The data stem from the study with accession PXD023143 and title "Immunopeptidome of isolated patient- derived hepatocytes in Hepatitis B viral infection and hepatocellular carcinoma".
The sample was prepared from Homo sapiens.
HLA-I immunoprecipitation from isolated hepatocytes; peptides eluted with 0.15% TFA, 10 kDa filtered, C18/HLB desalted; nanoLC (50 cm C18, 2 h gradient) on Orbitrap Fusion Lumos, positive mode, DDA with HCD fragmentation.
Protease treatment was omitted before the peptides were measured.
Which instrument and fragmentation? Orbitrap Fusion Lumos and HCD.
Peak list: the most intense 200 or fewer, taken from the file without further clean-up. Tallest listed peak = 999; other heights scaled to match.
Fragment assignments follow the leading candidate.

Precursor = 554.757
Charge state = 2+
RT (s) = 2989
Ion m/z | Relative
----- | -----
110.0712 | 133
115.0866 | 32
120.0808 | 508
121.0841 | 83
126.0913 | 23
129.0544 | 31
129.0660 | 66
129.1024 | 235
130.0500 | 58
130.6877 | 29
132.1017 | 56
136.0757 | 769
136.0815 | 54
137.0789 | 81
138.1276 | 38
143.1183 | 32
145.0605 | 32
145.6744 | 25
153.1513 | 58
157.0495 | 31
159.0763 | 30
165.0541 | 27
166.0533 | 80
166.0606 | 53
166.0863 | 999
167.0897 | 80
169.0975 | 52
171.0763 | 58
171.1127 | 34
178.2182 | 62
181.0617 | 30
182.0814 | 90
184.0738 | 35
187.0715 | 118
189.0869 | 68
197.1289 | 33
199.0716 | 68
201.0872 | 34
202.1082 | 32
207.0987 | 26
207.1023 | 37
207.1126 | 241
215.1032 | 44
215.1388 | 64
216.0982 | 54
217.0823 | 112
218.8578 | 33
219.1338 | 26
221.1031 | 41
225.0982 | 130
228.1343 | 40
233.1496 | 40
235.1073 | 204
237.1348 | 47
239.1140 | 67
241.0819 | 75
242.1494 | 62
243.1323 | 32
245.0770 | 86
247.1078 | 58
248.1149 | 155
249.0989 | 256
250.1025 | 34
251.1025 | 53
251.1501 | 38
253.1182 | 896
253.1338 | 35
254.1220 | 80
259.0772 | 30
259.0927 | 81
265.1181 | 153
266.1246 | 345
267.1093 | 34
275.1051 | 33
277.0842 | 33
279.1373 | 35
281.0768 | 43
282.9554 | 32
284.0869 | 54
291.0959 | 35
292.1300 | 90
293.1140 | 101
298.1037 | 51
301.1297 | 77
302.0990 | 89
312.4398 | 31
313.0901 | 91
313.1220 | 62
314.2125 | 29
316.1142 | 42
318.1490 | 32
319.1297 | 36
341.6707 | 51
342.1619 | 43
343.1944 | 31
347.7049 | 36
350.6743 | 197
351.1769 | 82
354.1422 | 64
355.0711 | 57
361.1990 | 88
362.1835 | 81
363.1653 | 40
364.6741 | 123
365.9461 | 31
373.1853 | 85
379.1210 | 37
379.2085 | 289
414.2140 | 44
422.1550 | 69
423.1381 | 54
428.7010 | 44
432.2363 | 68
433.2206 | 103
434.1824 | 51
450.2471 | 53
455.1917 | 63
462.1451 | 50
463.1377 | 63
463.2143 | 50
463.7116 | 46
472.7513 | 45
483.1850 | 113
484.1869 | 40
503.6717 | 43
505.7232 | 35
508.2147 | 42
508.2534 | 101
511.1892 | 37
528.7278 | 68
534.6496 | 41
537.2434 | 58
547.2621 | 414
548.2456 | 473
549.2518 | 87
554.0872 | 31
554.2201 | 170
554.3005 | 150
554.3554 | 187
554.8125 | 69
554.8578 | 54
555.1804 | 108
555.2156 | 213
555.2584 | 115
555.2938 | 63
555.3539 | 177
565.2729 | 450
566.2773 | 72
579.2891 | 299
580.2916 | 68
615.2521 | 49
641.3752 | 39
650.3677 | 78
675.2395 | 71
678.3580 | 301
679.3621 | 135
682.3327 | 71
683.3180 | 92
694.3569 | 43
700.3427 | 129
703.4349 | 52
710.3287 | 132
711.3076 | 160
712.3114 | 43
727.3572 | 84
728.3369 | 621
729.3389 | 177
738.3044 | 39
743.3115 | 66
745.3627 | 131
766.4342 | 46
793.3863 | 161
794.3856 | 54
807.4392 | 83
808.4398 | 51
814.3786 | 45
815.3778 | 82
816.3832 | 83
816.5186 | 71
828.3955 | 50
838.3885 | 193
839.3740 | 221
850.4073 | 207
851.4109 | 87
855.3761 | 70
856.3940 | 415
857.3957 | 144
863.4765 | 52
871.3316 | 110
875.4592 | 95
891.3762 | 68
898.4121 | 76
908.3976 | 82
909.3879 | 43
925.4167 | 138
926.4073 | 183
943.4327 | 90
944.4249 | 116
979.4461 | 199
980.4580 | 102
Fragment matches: y1 +F = 166.0863; y2 +S = 253.1182; b2 +QH = 266.1246; b3 +I = 379.2085; b4 +A = 450.2471; b5 +D = 565.2729; b6 +Y = 728.3369; b6(2+) = 364.6741; b7 +Q = 856.3940; b7(2+) = 428.7010; b8 +S = 943.4327; y2-H2O = 235.1073; y3-H2O = 363.1653; b2-H2O = 248.1149; b2-NH3 = 249.0989; b3-H2O = 361.1990; b3-NH3 = 362.1835; b4-H2O = 432.2363; b4-NH3 = 433.2206; b5-H2O = 547.2621; b5-NH3 = 548.2456; b6-H2O = 710.3287; b6-NH3 = 711.3076; b7-H2O = 838.3885; b7-NH3 = 839.3740; b8-H2O = 925.4167; b8-NH3 = 926.4073; b8-H2O(2+) = 463.2143; a6 = 700.3427; a7 = 828.3955; internal-AD-CO = 159.0763; internal-AD = 187.0715; internal-QS = 216.0982; internal-HI = 251.1501; internal-YQ = 292.1300; immonium H = 110.0712; immonium F = 120.0808; immonium Y = 136.0757; immonium F iso1 = 121.0841; immonium Y iso1 = 137.0789; y1 iso1 = 167.0897; b2-NH3 iso1 = 250.1025; y2 iso1 = 254.1220; b8-H2O(2+) iso1 = 463.7116; b5-NH3 iso1 = 549.2518; b5 iso1 = 566.2773; b6-NH3 iso1 = 712.3114; b6 iso1 = 729.3389; b7 iso1 = 857.3957
Call: QHIADYQSF
P(correct): 0.99
Modified residues: none
Share of listed intensity explained: 48%
Cleavages seen: 7 of 8
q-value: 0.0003
Protein match: Probable phospholipid-transporting ATPase IM (ATP8B4, Q8TF62)
Organism: Homo sapiens
Stretches of unproven order: Q1-H2